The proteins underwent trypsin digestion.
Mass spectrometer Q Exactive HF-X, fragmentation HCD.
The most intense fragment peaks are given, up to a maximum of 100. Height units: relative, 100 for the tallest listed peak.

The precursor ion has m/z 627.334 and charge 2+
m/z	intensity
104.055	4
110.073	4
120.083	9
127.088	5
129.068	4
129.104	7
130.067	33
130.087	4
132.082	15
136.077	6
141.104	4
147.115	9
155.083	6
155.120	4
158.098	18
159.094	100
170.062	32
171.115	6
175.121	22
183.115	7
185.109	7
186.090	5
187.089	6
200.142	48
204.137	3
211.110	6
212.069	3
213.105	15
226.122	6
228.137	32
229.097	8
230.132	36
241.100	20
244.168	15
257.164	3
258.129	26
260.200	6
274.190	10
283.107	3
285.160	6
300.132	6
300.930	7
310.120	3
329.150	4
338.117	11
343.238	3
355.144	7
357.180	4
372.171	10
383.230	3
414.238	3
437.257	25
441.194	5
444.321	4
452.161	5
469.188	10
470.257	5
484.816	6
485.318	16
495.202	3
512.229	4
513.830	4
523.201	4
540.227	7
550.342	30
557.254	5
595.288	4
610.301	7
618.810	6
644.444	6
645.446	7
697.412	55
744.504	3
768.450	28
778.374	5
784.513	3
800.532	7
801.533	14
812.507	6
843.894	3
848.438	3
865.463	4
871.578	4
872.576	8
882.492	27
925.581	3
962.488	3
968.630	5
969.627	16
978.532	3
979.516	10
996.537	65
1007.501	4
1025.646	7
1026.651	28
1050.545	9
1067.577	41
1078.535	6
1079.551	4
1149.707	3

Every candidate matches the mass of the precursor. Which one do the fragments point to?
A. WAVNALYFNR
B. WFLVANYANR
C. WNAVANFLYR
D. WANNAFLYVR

Answer: D
The matched b and y ions number 4 for A, 3 for B, 5 for C and 12 for D.

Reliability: very high
What each peak is: 175.12 is y1; 274.19 is y2; 437.26 is y3; 550.34 is y4; 697.41 is y5; 768.45 is y6; 882.49 is y7; 996.54 is y8; 1067.58 is y9; 258.13 is b2; 372.17 is b3; 557.25 is b5; 1079.55 is b9; 257.16 is y2-NH3; 865.46 is y7-NH3; 979.52 is y8-NH3; 1050.55 is y9-NH3; 355.14 is b3-NH3; 469.19 is b4-NH3; 540.23 is b5-NH3; 230.13 is a2; 186.09 is internal-AN; 229.10 is internal-NN; 300.13 is internal-ANN; 120.08 is F immonium; 136.08 is Y immonium; 159.09 is W immonium